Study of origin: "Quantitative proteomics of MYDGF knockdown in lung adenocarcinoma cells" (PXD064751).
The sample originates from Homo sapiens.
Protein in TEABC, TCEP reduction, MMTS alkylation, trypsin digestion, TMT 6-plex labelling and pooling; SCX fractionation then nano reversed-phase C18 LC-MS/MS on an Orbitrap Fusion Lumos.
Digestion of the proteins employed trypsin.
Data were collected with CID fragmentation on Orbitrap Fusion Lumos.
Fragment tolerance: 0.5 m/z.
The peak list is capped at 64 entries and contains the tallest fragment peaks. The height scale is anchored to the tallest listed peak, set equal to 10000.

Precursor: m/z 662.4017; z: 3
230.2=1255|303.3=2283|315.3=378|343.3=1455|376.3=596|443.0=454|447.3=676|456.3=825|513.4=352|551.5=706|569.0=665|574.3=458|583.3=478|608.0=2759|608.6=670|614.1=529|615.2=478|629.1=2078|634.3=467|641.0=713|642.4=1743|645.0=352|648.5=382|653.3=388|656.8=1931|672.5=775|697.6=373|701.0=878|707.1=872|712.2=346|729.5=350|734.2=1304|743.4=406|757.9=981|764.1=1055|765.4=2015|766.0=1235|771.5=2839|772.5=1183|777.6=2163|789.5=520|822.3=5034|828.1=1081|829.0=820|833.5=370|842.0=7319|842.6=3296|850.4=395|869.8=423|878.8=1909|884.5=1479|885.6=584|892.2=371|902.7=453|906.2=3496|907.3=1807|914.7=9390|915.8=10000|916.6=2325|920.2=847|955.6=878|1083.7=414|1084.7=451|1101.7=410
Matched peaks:
mz,ion
303.3,y2 +QR
789.5,y4 +K[TMT6plex]E
902.7,y5 +L
1101.7,y7 +AQ
551.5,y7++
608.0,y8++ +L
672.5,y9++ +E
765.4,y11++ +GE
822.3,y12++ +I
343.3,b1 +[TMT6plex]-L
456.3,b2 +I
513.4,b3 +G
642.4,b4 +E
771.5,b5 +E
884.5,b6 +L
955.6,b7 +A
1083.7,b8 +Q
777.6,b10++ +LK[TMT6plex]
842.0,b11++ +E
906.2,b12++ +Q
1084.7,y7-NH3
315.3,a1
656.8,parent-H2O+++
Possible sequences: {"[TMT6plex]-LIGEELAQLK[TMT6plex]EQR": "99%"}
Molecular formula: C82[13C]8H155N21[15N]2O26
Calculated monoisotopic mass: 1984.1723 Da
Precursor mass error: +5.5 ppm
Cleavages seen: 12 of 12
Taxon: Homo sapiens
Neutral mass: 1984.183 Da
Order not fixed by the main ion series: none